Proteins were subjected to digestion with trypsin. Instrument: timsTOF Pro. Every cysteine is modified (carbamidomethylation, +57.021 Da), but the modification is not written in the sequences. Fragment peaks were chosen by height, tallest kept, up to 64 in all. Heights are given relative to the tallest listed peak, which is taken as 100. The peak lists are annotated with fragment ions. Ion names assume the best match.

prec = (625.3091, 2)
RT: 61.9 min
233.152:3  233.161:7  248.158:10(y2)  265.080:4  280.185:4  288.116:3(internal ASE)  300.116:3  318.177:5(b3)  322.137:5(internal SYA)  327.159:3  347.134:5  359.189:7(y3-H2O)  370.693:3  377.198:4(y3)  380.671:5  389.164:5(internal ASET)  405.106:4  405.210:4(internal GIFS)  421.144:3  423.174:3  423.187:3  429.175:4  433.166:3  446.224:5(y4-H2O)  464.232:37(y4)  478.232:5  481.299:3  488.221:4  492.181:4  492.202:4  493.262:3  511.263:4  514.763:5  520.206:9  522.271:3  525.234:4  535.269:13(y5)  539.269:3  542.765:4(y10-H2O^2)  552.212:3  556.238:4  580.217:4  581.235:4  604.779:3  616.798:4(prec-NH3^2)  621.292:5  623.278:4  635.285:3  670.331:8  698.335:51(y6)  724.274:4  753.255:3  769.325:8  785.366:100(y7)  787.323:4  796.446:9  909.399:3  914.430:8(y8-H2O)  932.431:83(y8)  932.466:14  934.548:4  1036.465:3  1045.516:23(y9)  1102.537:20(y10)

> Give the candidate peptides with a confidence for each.
#1 FGIFSYASETK (prob. 99%)

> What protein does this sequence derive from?
C3/C5 convertase (LOC113115417, A0A6P6QZQ3, Carassius auratus), residues 380 to 390.

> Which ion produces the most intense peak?
Peak m/z 785.366 -> y7: the last 7 residues (SYASETK), charge 1+.

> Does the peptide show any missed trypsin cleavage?
Zero missed sites.